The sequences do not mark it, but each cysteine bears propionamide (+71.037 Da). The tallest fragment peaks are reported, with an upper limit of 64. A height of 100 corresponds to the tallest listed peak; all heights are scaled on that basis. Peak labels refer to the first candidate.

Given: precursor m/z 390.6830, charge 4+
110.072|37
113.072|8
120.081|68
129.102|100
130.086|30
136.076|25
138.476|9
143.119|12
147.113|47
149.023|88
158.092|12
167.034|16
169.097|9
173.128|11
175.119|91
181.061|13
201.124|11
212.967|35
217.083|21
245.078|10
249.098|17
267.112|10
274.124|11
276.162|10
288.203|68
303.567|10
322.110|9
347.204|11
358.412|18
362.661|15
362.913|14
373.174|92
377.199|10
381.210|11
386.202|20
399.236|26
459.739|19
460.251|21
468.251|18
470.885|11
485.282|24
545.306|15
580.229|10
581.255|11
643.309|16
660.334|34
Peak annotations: 175.119: y1 +R, 288.203: y2 +L, 545.306: y4 +EQ, 660.334: y5 +D, 468.251: y7^2 +FK, 245.078: b2 +DE, 158.092: y1-NH3, 399.236: y3-NH3, 643.309: y5-NH3, 386.202: y6-NH3^2, 459.739: y7-NH3^2, 217.083: a2, 373.174: internal KDE, 110.072: immonium H, 120.081: immonium F
Likeliest peptide: DEHQDFKDEQLR, probability 0.99
Modified residues: none | Elemental formula: C65H98N20O25 | Bonds covered: 6 of 11 | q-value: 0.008 | Taxon: Bos taurus | Order not fixed by the main ion series: D1-E2, H3-D5, F6-K7, E9-Q10

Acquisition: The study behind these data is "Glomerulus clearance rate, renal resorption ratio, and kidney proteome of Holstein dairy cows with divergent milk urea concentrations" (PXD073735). Origin (species): Bos taurus. Experimental condition: strain: German Holstein; material: kidney cortex and medulla; medium: total mixed ration, 15% crude protein. The protease here was trypsin. Measurements were performed with Q Exactive HF as the instrument.